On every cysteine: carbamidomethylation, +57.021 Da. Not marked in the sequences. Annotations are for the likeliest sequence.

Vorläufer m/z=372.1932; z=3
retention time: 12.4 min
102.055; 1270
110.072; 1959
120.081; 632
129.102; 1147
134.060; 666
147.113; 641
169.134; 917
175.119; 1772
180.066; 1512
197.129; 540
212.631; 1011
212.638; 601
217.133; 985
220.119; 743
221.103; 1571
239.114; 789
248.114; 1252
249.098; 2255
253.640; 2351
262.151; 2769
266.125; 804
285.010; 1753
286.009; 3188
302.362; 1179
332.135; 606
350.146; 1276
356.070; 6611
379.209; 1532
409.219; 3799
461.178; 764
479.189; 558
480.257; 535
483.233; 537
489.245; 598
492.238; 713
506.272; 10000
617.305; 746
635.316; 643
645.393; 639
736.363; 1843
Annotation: y4 = 506.272, y3 = 409.219, y2 = 262.151, y4 2+ = 253.640, immonium H = 110.072, y6 = 736.363, y1 = 175.119, internal HT-H2O = 221.103, b3 = 379.209, immonium E = 102.055, internal QH = 266.125, internal HT = 239.114, y5-H2O = 617.305, y8-H2O 2+ = 492.238, y5 = 635.316, immonium F = 120.081, y4-NH3 = 489.245, b4 = 480.257
Leading candidate: IQHTEPFSR
Confidence: firm
Formula: C49H75N15O15; Calculated mass: 1113.5567 Da; Mass error: +1.0 ppm; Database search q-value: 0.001; Residues whose order the peaks leave open: I1-H3

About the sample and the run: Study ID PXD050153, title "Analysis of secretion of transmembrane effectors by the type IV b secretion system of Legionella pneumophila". The sample was obtained from Legionella pneumophila. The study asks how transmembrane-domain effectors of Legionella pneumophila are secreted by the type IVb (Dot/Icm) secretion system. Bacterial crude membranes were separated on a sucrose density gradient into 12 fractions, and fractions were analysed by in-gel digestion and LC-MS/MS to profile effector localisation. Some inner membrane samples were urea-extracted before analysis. Digestion enzyme: trypsin. The fragmentation method was HCD, and the measurements were made on Q Exactive.